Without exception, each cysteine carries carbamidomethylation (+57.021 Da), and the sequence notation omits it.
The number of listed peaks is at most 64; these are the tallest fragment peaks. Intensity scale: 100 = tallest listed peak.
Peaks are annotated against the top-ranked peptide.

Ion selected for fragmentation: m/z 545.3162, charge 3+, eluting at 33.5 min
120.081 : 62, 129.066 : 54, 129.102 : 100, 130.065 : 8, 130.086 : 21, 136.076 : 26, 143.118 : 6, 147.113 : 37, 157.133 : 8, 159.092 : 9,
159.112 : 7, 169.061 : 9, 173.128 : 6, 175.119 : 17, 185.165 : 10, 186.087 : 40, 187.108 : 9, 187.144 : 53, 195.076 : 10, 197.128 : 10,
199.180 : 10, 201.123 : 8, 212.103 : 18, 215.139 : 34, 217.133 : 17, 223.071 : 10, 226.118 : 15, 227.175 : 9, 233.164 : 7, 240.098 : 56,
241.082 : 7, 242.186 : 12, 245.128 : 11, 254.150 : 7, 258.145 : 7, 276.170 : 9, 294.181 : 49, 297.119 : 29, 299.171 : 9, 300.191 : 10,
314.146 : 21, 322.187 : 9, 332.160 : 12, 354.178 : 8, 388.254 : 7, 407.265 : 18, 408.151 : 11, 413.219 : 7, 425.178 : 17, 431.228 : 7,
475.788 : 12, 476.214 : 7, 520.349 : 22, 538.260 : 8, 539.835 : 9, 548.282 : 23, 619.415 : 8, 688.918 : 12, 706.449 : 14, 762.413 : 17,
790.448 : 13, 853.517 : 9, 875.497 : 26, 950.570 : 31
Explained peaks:
147.113: y1
294.181: y2
407.265: y3
520.349: y4
619.415: y5
706.449: y6
853.517: y7
950.570: y8
475.788: y8^2
539.835: y9^2
688.918: y12^2
129.102: y1-18
130.086: y1-17
276.170: y2-18
240.098: b2-18
241.082: b2-17
297.119: b3-18
425.178: b4-18
538.260: b5-18
299.171: internal-GQI
300.191: internal-SVL
314.146: internal-QGQ
332.160: internal-PFS
431.228: internal-PFSV
120.081: imm F
Possible identities:
1. EQGQIKPFSVLIFK (very strong)
Modifications: none
Chemical formula: C78H124N18O20
Monoisotopic mass: 1632.9239 Da
Error: +1.7 ppm
Matched intensity: 50%
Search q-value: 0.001
Observed mass: 1632.927 Da
Order not fixed by the main ion series: E1-Q2, G3-I5

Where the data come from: Proteins were digested with trypsin. The mass spectrometer used was Q Exactive, with HCD as the fragmentation method.